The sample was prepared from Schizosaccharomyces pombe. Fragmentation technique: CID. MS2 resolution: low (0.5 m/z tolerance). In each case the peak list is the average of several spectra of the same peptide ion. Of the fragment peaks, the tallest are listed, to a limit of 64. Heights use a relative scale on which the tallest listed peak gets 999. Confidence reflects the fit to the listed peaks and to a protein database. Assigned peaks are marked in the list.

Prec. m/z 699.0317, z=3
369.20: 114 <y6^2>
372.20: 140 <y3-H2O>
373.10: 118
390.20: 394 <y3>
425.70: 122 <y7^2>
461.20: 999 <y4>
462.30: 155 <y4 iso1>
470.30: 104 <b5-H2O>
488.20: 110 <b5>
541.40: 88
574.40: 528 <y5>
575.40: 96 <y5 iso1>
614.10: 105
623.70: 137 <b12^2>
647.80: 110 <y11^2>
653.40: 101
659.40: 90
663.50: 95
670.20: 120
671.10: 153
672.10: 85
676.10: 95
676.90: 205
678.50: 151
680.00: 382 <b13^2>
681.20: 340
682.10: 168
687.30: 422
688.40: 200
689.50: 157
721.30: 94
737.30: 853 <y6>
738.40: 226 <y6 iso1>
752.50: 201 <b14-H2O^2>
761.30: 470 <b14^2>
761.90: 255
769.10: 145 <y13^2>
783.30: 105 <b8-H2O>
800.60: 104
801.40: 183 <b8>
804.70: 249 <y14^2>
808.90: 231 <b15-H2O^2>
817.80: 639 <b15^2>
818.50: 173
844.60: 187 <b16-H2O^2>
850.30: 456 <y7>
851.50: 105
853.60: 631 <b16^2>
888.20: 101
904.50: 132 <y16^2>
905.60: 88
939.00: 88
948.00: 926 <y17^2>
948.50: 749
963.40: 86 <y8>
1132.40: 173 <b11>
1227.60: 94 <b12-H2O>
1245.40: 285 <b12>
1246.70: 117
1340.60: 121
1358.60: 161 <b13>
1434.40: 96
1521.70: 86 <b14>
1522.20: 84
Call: SLSSLAELSDEILYLAQDK (99%)
PTMs: none
Formula: C92H151N21O34
Calculated mass: 2094.0732 Da
Intensity explained: 67%
Backbone bonds with an ion: 11 of 18
Organism: Schizosaccharomyces pombe
Residues the ladder does not order: S1-L2, S4-L5, E7-L8, S9-E11, Q17-K19